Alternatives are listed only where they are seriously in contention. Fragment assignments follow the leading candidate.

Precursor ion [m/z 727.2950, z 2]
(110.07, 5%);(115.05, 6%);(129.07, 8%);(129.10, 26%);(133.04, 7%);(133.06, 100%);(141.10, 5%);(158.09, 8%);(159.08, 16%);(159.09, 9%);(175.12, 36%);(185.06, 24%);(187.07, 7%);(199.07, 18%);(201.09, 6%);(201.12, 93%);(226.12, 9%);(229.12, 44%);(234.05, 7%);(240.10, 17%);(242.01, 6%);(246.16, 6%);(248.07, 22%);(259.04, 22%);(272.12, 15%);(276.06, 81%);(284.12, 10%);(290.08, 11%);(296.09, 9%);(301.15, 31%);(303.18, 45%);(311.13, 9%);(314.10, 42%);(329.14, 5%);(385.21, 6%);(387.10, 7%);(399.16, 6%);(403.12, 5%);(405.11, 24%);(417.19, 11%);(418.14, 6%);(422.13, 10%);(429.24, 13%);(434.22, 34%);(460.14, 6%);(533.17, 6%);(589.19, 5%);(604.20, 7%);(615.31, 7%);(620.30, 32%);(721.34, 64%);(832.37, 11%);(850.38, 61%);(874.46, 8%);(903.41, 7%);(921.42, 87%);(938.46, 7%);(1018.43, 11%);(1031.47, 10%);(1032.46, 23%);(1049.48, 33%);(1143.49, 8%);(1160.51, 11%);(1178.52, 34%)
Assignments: 175.12 is y1+ +R; 246.16 is y2+ +A; 303.18 is y3+ +G; 434.22 is y4+ +M; 620.30 is y5+ +W; 721.34 is y6+ +T; 850.38 is y7+ +E; 921.42 is y8+ +A; 1049.48 is y9+ +Q; 1178.52 is y10+ +E; 276.06 is b2+ +DC(+57.02); 405.11 is b3+ +E; 533.17 is b4+ +Q; 604.20 is b5+ +A; 158.09 is y1-NH3+; 417.19 is y4-NH3+; 832.37 is y7-H2O+; 903.41 is y8-H2O+; 1031.47 is y9-H2O+; 1032.46 is y9-NH3+; 1160.51 is y10-H2O+; 387.10 is b3-H2O+; 248.07 is a2+; 129.07 is internal GA; 201.09 is internal AE; 290.08 is internal C(+57.02)E; 311.13 is internal EQA-H2O; 329.14 is internal EQA; 418.14 is internal C(+57.02)EQ; 133.04 is imm C(cam); 159.09 is imm W
Leading candidate: DC(+57.02)EQAETWMGAR
Confidence in the match: very high, 99%
PTMs: carbamidomethylation on C2; Chemical formula: C58H88N18O22S2; Calculated monoisotopic mass: 1452.5762 Da; Backbone bonds with an ion: 10 of 11; Species: Spodoptera frugiperda

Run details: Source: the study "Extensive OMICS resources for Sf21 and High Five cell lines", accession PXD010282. The study's record names Spodoptera frugiperda and Trichoplusia ni. Conditions of this sample: strain: Sf21; material: cells; extract: tryptic peptides, high pH reversed-phase prefractionated; method: MaxQuant Andromeda peak list, HCD FTMS. Protein digestion was performed with trypsin. Multiply charged fragments may be listed at their singly charged m/z, since the data were charge-deconvoluted.